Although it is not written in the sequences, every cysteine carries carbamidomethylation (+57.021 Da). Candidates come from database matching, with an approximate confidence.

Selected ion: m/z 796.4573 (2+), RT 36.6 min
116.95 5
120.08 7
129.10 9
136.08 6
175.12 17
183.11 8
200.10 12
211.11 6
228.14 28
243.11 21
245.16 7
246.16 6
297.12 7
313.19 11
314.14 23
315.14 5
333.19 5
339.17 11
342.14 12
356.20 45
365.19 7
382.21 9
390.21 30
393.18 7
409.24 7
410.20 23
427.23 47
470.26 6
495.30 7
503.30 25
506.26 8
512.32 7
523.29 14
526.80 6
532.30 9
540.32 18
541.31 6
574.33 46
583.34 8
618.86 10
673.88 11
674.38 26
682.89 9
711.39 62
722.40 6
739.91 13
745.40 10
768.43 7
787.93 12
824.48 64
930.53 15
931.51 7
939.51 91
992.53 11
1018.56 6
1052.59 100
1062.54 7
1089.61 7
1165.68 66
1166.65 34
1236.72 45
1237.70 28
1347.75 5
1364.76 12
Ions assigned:
y_1: 175.12
y_2: 246.16
y_3: 333.19
y_4: 390.21
y_5: 503.30
y_6: 574.33
y_7: 711.39
y_8: 824.48
y_9: 939.51
y_9^2+: 470.26
y_10: 1052.59
y_10^2+: 526.80
y_11: 1165.68
y_11^2+: 583.34
y_12: 1236.72
y_12^2+: 618.86
y_13: 1364.76
y_13^2+: 682.89
y_14^2+: 739.91
b_2: 228.14
b_3: 356.20
b_4: 427.23
b_5: 540.32
b_7: 768.43
b_9: 1018.56
b_10: 1089.61
b_13^2+: 673.88
y_13-NH3: 1347.75
y_13-NH3^2+: 674.38
b_2-NH3: 211.11
b_3-NH3: 339.17
b_4-NH3: 410.20
b_5-NH3: 523.29
a_5: 512.32
prec-NH3^2+: 787.93
int(QA): 200.10
int(NQ): 243.11
int(QAL): 313.19
Rank 1: LNQALLDLHALGSAR
Confidence in the match: firm, 99%
Calculated mass: 1590.8842 Da | Mass error: +10.0 ppm | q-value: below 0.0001 | Protein: Ferritin light chain (FTL, P02792) | Residues: 107-121 | Species: Homo sapiens

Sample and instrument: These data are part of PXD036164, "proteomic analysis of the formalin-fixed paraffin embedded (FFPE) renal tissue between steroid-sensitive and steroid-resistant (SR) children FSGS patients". The sample originates from Homo sapiens. Conditions of this sample: material: kidney biopsy, formalin-fixed paraffin-embedded; clinical group: focal segmental glomerulosclerosis (children). Protein cleavage by trypsin. Instrument: Q Exactive HF, HCD.